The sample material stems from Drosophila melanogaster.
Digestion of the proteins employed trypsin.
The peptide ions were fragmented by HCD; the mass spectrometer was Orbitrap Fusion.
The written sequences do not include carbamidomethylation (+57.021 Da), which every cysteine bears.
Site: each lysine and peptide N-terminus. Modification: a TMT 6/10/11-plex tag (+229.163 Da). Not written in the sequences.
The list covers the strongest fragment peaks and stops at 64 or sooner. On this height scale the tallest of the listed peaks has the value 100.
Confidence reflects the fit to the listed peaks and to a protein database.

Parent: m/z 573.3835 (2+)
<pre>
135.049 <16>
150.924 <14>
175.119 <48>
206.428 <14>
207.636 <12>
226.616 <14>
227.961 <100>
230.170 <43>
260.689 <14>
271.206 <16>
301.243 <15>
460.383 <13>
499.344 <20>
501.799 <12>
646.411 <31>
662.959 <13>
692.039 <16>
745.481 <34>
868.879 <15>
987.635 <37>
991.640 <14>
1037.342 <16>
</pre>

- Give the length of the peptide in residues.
  Peptide length = 8 residues.

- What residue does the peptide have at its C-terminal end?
  Arginine, symbol R.

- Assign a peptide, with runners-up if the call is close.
  VLGFVLLR
Reliability: very high

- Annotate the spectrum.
  y(1): 175.12
tag ion: 230.17
b(5): 745.48
b(4): 646.41
b(3): 499.34
a(1): 301.24

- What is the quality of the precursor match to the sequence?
  -0.9 ppm, based on a calculated m/z of 573.3840.